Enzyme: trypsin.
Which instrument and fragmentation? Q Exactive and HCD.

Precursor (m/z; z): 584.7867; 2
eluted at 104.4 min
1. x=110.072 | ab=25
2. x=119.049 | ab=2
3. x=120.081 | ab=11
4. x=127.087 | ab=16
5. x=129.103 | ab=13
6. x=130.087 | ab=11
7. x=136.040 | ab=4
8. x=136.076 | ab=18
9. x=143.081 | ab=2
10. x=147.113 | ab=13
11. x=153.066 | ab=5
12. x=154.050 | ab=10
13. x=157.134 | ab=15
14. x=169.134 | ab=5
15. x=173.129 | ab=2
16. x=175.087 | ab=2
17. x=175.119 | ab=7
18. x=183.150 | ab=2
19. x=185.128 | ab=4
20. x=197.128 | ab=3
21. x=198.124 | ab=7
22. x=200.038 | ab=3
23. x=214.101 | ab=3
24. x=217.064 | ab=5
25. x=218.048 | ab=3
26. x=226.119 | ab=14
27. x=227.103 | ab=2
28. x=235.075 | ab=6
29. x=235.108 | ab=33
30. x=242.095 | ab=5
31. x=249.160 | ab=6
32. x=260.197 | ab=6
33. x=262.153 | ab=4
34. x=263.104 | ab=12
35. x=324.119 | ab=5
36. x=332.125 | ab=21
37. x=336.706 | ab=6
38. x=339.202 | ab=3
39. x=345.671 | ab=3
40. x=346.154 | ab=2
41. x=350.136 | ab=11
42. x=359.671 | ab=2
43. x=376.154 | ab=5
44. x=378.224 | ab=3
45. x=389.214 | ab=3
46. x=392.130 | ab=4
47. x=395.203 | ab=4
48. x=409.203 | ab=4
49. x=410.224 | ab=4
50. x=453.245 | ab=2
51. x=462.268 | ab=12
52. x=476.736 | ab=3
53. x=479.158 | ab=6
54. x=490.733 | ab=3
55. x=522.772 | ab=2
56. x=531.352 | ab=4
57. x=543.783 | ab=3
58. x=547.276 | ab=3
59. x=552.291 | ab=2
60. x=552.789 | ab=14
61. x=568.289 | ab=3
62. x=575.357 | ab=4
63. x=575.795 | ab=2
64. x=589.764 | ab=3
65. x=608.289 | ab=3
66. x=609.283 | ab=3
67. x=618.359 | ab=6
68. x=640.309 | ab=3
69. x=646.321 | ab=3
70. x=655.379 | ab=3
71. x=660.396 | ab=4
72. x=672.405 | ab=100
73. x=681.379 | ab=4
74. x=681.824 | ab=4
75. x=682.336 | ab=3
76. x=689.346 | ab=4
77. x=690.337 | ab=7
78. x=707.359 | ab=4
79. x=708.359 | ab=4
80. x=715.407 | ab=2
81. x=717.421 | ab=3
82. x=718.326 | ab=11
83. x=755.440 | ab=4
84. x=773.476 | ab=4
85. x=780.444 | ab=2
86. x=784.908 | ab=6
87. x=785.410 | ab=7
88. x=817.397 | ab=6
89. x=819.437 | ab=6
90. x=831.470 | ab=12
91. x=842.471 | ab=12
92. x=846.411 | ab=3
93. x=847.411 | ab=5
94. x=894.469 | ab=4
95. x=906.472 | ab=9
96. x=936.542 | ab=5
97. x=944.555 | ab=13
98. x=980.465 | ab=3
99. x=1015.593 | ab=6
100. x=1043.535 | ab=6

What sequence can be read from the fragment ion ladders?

Neutral mass 1167.559 Da (precursor m/z 584.7867, 2+).

From the C-terminus, the y series, with water plus one proton (19.018) as its origin:
y1 175.119: +156.101 = R
y2 262.153: +87.034 = S
y4 462.268: +200.115 = tentatively L/I + S, or T + V, order unknown
y5 575.357: +113.089 = L/I
y6 672.405: +97.048 = P
y7 819.437: +147.032 = M(+15.99)
y8 906.472: +87.035 = S
Beyond the last y ion, up to the whole peptide (MH+): 262.09 = tentatively D + F, or M + M, order unknown

In the b series, reading runs from the N-terminus and begins at a proton (1.007):
b2 263.104: +262.097 = tentatively D + F, or M + M, order unknown
b3 350.136: +87.032 = S

What the steps support is [262.097]SM[Oxidation]PL[200.115]SR; they leave the rest open. Any L could be I.

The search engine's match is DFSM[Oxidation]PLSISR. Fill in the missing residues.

DF weighs 262.095, for the gap of 262.097.
SI weighs 200.116, for the gap of 200.115.
The whole peptide comes to 1167.559 Da, against 1167.559 measured.

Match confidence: 99%
Annotation: 120.081 = immonium F, 175.119 = y1, 235.108 = a2, 262.153 = y2, 263.104 = b2, 332.125 = b3-H2O, 336.706 = y6²⁺, 350.136 = b3, 378.224 = y7-CH4SO²⁺, 410.224 = y7²⁺, 462.268 = y4, 479.158 = b4-H2O, 552.789 = prec-CH4SO²⁺, 575.357 = y5, 655.379 = y6-NH3, 672.405 = y6, 755.440 = y7-CH4SO, 819.437 = y7, 842.471 = y8-CH4SO, 906.472 = y8